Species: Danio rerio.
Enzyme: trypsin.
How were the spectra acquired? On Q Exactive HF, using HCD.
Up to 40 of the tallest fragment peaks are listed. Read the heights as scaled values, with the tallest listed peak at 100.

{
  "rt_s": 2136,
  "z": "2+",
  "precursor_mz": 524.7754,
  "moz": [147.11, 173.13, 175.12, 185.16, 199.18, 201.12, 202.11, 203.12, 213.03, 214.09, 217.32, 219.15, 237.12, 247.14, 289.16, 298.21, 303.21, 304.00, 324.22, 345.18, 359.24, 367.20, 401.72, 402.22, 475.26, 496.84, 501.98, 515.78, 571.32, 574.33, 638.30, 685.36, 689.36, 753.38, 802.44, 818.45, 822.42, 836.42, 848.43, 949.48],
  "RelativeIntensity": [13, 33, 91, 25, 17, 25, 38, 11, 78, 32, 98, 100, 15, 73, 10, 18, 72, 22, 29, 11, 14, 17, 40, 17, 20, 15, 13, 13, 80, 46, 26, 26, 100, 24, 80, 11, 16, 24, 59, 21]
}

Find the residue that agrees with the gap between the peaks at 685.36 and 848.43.
The gap amounts to 163.07; the matching residue is tyrosine (Y) at residue mass 163.06.

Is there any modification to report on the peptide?
None.

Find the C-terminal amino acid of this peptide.
Arginine [R].

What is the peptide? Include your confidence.
- VTYNPDAIR - 99%

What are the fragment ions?
a2 at 173.13, y1 at 175.12, b2 at 201.12, y3 at 359.24, y5 at 571.32, y6 at 685.36, y7 at 848.43, y8 at 949.48

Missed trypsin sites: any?
Zero missed sites.

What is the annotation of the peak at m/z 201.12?
At m/z 201.12 the ion is b2, which denotes the first 2 residues (VT), charge 1+.